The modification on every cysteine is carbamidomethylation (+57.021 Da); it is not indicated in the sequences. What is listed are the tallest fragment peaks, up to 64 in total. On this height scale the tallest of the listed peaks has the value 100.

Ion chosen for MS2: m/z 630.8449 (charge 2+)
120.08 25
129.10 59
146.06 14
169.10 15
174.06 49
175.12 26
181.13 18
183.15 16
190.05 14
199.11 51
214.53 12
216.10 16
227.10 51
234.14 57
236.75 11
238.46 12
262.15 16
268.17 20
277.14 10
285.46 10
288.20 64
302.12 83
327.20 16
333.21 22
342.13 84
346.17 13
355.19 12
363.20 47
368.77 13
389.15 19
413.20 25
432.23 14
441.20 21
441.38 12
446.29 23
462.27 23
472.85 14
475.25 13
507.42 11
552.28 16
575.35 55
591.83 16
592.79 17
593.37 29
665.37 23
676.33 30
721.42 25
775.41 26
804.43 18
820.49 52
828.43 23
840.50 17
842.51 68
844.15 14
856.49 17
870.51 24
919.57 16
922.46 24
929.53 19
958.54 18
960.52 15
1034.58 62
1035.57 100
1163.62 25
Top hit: PEDVVQFLVSK
Assignment confidence: 99%
Modifications: none | Formula: C58H93N13O18 | Monoisotopic mass: 1259.6762 Da | Species: Homo sapiens | Measured neutral mass: 1259.675 Da | Order not shown by the fragments: S10-K11
Fragment matches:
y2 +SK: 234.14
y3 +V: 333.21
y4 +L: 446.29
y5 +F: 593.37
y6 +Q: 721.42
y7 +V: 820.49
y8 +V: 919.57
y9 +D: 1034.58
y10 +E: 1163.62
b2 +PE: 227.10
b3 +D: 342.13
b4 +V: 441.20
y1-H2O: 129.10
y5-H2O: 575.35
a2: 199.11
a4: 413.20
int(VVQ): 327.20
imm. F: 120.08

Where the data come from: The origin of the sample is Homo sapiens. The digesting enzyme was trypsin. MS2 fragmentation method: HCD.